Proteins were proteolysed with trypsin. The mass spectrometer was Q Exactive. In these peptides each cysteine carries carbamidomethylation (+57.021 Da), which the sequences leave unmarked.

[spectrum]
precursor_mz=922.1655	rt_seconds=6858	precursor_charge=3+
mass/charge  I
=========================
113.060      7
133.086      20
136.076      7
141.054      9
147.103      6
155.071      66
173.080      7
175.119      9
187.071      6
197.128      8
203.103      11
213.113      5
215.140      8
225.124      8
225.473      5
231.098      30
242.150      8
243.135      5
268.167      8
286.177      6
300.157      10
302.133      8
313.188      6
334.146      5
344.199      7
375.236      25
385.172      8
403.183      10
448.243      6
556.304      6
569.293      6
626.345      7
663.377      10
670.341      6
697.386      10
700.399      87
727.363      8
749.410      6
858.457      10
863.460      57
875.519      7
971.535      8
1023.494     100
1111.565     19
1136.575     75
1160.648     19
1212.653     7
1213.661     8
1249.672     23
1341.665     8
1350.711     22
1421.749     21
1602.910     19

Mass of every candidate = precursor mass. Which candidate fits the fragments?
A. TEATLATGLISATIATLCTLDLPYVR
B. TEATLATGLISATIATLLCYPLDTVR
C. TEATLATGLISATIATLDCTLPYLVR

Answer: B
Matched b and y ions per candidate: 10 for A, 14 for B and 10 for C.

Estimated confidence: near certain, 99%
Fragment matches: 1023.494: y8+; 700.399: y6+; 1136.575: y9+; 863.460: y7+; 231.098: b2+; 375.236: y3+; 1249.672: y10+; 1350.711: y11+; 1421.749: y12+; 203.103: a2+; 858.457: b9+; 403.183: b4+; 175.119: y1+; 385.172: b4-H2O+; 971.535: b10+; 268.167: int ATL-H2O; 302.133: b3+; 215.140: int TL; 197.128: int TL-H2O; 727.363: b8-H2O+; 1213.661: b13-H2O+ iso1; 1212.653: b13-H2O+; 136.076: immonium Y; 569.293: b6-H2O+; 286.177: int ATL; 670.341: b7-H2O+